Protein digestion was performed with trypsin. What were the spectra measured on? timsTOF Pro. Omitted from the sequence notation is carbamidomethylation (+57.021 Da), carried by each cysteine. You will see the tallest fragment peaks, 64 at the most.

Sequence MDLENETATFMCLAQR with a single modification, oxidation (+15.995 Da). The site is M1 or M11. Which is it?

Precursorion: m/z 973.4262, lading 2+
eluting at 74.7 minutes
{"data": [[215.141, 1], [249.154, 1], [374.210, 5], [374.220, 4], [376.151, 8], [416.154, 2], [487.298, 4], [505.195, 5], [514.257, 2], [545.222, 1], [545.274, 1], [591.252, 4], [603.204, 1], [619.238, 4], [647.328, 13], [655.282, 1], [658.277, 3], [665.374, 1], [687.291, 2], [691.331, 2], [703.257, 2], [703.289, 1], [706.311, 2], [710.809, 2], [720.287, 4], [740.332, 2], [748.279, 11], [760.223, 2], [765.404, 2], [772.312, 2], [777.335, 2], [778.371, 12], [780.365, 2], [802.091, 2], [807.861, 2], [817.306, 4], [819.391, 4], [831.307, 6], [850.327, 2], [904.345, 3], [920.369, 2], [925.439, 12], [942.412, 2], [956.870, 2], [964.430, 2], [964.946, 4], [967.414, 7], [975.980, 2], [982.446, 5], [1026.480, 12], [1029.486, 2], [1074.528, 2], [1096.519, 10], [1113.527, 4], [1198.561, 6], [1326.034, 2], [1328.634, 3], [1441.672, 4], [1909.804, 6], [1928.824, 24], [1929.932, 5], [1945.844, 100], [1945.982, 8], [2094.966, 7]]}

Answer: M1 (M[Oxidation]DLENETATFMCLAQR). Ion evidence (y6 at 778.371, y7 at 925.439 and y8 at 1026.480) fits M1, not M11.

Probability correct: 0.99
Peak annotations:
* 374.210 = y3
* 487.298 = y4
* 647.328 = y5
* 778.371 = y6
* 925.439 = y7
* 1026.480 = y8
* 1198.561 = y10
* 1441.672 = y12
* 376.151 = b3
* 505.195 = b4
* 619.238 = b5
* 748.279 = b6
* 920.369 = b8
* 777.335 = y13-NH3(2+)
* 831.307 = b7-H2O
* 720.287 = a6
* 964.430 = p-H2O(2+)
* 1945.844 = p